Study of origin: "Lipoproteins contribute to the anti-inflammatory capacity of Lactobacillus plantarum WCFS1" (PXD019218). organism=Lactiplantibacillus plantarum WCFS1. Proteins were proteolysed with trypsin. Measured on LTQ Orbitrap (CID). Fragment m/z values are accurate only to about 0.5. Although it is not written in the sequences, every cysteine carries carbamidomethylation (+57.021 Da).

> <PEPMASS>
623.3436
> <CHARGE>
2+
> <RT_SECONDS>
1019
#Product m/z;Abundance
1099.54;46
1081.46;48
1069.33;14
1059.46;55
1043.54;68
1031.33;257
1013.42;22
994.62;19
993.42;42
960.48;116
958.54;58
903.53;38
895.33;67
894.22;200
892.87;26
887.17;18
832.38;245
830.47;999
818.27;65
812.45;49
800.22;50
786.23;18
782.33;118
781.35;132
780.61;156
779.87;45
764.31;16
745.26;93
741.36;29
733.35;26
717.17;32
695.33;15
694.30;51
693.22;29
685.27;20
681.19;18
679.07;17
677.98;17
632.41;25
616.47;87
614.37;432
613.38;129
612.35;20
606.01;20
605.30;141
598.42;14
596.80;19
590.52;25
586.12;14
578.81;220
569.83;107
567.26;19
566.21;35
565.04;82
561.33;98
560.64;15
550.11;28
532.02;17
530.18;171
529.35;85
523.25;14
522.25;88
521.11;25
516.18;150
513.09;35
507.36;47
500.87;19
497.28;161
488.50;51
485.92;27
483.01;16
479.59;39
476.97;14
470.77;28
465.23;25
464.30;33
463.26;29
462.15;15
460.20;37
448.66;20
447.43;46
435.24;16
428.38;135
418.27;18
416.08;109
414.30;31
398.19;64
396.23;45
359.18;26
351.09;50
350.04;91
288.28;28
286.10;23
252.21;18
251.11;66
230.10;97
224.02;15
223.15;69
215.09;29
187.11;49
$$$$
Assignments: y4 428.38 | y5 529.35 | y6 616.47 | y7 745.26 | y8 832.38 | y9 903.53 | y10 960.48 | y11 1031.33 | y11^2 516.18 | b2 215.09 | b3 286.10 | b5 414.30 | b9 818.27 | b12 1099.54 | y11-18 1013.42 | b5-18 396.23 | b12-18 1081.46 | a2 187.11 | parent-18^2 614.37
Peptide call: TLAGASESTPAIK, very strong
Mods: none; Chemical formula: C53H92N14O20; Precursor error: +9.2 ppm; Bond coverage: 9 of 12; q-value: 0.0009; Source protein: Lipoprotein (lp_0473, F9UKV7); Position in protein: 67-79; Organism: Lactiplantibacillus plantarum; Order not fixed by the main ion series: T1-L2, P10-I12